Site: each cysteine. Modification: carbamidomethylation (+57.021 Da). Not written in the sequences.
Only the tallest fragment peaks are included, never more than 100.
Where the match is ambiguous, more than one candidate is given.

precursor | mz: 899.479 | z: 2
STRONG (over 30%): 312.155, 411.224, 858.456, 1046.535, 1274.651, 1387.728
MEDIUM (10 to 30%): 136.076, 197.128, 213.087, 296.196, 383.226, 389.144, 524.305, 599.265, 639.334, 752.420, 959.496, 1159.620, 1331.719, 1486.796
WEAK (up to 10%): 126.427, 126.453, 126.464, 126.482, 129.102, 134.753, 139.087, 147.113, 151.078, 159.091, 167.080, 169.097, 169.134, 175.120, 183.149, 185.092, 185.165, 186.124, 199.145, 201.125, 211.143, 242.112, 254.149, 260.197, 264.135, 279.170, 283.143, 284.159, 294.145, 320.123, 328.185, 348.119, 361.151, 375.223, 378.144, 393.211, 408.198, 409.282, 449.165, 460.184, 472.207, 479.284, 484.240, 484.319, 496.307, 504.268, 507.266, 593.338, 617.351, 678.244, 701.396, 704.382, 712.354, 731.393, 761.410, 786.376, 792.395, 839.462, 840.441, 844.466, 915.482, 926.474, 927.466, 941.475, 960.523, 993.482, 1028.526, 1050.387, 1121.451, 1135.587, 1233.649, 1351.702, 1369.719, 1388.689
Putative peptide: DPVVIDLSTPGSLEDLK (confidence 99%)
Mods: none | Theoretical neutral mass: 1796.9408 Da | Explained intensity: 77% | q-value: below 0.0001 | From protein: Rho GDP-dissociation inhibitor (SMACR_04679, A0A8S8ZS16) | Position in protein: 76-92 | Species: Sordaria macrospora
Fragment ions: 147.113 is y1; 260.197 is y2; 375.223 is y3; 504.268 is y4; 617.351 is y5; 704.382 is y6; 761.410 is y7; 858.456 is y8; 959.496 is y9; 1046.535 is y10; 1159.620 is y11; 1274.651 is y12; 1387.728 is y13; 1486.796 is y14; 213.087 is b2; 312.155 is b3; 411.224 is b4; 524.305 is b5; 639.334 is b6; 752.420 is b7; 129.102 is y1-H2O; 840.441 is y8-H2O; 1028.526 is y10-H2O; 1369.719 is y13-H2O; 294.145 is b3-H2O; 393.211 is b4-H2O; 185.092 is a2; 284.159 is a3; 383.226 is a4; 169.134 is internal PV-CO; 197.128 is internal PV; 199.145 is internal VV; 201.125 is internal LS; 242.112 is internal PGS; 296.196 is internal PVV; 328.185 is internal VID; 409.282 is internal PVVI; 484.240 is internal PGSLE; 599.265 is internal PGSLED

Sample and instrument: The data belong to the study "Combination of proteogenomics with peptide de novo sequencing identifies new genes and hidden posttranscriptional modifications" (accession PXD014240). Source species: Sordaria macrospora. Experimental condition: strain: R19027 (wild type); genotype: wild type; genome: PRJNA391581; material: mycelium; time: 7 days; medium: BMM liquid medium; method: trypsin digestion, pH 8. Peptides were generated by digestion with trypsin.